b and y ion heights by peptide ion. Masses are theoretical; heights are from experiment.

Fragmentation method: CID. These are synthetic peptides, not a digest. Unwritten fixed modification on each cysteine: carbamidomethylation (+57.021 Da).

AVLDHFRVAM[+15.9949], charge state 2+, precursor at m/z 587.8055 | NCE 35
'171.113','3' = b2
'237.090','6' = y2
'284.197','4' = b3
'336.159','3' = y3
'342.179','2' = b6++
'388.697','39' = y6++
'399.224','8' = b4
'420.230','18' = b7++
'446.211','31' = y7++
'469.764','24' = b8++
'492.260','25' = y4
'502.753','100' = y8++
'505.283','80' = b9++
'536.283','30' = b5
'552.287','36' = y9++
'639.328','38' = y5
'683.351','16' = b6
'776.387','38' = y6
'839.452','16' = b7
'891.414','28' = y7
'938.521','10' = b8
'1004.498','15' = y8
'1009.558','12' = b9

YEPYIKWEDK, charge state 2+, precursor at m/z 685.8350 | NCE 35
'262.140','4' = y2
'293.113','5' = b2
'539.782','100' = y8++
'577.262','4' = y4
'604.303','1' = y9++
'666.313','2' = b5
'705.357','4' = y5
'818.441','6' = y6
'981.504','2' = y7
'1078.557','25' = y8
'1109.530','3' = b8
'1224.557','2' = b9

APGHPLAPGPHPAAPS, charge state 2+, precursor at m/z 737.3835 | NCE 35
'274.140','2' = y3
'363.178','13' = b4
'442.230','9' = y5
'516.772','9' = b11++
'556.298','5' = y12++
'565.299','3' = b12++
'573.314','6' = b6
'600.817','24' = b13++
'624.828','6' = y13++
'636.336','100' = b14++
'644.352','15' = b7
'653.339','12' = y14++
'676.341','1' = y7
'684.862','7' = b15++
'701.865','7' = y15++
'798.426','2' = b9
'830.416','22' = y9
'901.453','6' = y10
'1014.537','4' = y11
'1032.537','22' = b11
'1111.589','44' = y12
'1200.627','3' = b13
'1271.664','3' = b14
'1305.670','1' = y14